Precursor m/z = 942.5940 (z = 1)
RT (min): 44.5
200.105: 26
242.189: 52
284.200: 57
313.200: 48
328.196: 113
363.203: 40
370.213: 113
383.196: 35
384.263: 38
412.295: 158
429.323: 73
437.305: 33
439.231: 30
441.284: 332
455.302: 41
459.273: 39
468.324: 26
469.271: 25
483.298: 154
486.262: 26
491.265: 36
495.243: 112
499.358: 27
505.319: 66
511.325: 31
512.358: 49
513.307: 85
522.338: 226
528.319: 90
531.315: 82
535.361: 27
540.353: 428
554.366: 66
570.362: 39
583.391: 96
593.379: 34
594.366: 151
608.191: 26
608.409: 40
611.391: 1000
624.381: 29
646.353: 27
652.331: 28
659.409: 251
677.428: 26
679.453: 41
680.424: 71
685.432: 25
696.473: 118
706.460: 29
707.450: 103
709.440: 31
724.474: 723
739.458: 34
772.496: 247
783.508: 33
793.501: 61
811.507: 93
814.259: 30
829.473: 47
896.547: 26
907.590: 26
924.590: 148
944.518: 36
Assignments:
200.105	int. QA
242.189	int. LK
284.200	b3
328.196	int. KQA
412.295	b4
441.284	int. LKQA
512.358	a5
513.307	y5-H2O
522.338	b5-H2O
531.315	y5
540.353	b5
583.391	a6
593.379	b6-H2O
594.366	b6-NH3
611.391	b6
659.409	y6
696.473	a7
706.460	b7-H2O
707.450	b7-NH3
724.474	b7
772.496	y7
783.508	a8
793.501	b8-H2O
811.507	b8
924.590	precursor-H2O
Best match: GLLKQAISI, 99%
Modified residues: none | Molecular formula: C43H79N11O12 | Monoisotopic mass: 941.5910 Da | Precursor mass error: -4.5 ppm | Explained intensity: 73% | Protein match: BLOC-1-related complex subunit 8 (BORCS8, Q96FH0) | Protein's organism: Homo sapiens | Neutral mass: 941.587 Da | Order not shown by the fragments: G1-L2

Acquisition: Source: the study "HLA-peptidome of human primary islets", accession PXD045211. Biological source: Homo sapiens. Experimental condition: material: pancreatic islets; clinical group: non-diabetic donor; treatment: none (untreated); extract: HLA class I-bound peptides (W6/32 immunoprecipitation). The peptides were analyzed without enzymatic digestion. Instrument for these spectra: timsTOF SCP.